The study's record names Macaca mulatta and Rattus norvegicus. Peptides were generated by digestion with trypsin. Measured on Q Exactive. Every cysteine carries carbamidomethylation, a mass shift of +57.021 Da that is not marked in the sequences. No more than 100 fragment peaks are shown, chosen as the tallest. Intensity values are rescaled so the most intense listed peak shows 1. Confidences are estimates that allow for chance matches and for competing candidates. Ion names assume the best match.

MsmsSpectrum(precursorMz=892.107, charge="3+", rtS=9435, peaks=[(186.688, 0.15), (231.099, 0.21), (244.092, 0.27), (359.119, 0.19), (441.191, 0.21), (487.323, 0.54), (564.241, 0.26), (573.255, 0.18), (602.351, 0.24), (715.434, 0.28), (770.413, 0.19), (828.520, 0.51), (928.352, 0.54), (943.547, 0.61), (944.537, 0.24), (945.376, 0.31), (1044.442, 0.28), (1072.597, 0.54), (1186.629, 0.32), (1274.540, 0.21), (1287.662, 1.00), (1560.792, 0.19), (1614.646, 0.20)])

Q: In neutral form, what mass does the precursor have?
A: That works out to 2673.299 Da: (m/z − 1.00728) × 3.

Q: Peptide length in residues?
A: Length: 23 residues.

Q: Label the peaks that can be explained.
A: 487.32 (y4); 602.35 (y5); 715.43 (y6); 828.52 (y7); 943.55 (y8); 1072.60 (y9); 1186.63 (y10); 1287.66 (y11); 244.09 (b2); 359.12 (b3); 945.38 (b8); 1044.44 (b9); 573.26 (b10²⁺); 1274.54 (b11); 928.35 (b8-NH3); 564.24 (b10-H2O²⁺); 231.10 (int(TE))

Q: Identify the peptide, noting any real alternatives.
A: QDDKDDLDVTELTNEDLLDQLVK
Confidence: 0.99

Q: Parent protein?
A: Thymopoietin (TMPO, F7HAU0, Macaca mulatta), residues 104 to 126; the same sequence is also encoded elsewhere (other genes: 1).

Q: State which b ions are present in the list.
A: b2, b3, b8, b9, b10 and b11.

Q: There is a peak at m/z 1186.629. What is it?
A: Identity of m/z 1186.629: y10 - the last 10 residues (NEDLLDQLVK), charge 1+.